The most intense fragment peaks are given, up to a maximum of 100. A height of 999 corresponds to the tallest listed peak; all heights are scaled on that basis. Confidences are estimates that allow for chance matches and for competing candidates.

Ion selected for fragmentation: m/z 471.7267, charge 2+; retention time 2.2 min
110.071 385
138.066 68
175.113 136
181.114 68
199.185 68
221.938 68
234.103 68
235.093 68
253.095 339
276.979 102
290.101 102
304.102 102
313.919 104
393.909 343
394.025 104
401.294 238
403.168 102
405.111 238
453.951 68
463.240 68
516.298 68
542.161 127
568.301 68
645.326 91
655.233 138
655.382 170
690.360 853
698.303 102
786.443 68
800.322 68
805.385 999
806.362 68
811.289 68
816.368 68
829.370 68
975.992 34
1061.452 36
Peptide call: HDC[+71.0371]DLLR - 70%; another sequence or form - 30%
Peak assignments: 401.29 y3 | 690.36 y5 | 805.39 y6 | 253.10 b2 | 542.16 b4 | 403.17 internal C[+71.0371]DL | 110.07 imm(H)

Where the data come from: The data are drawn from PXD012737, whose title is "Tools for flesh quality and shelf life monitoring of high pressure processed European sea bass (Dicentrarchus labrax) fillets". Taxon: Dicentrarchus labrax. Enzyme used for proteolysis: trypsin. Spectra from TripleTOF 5600.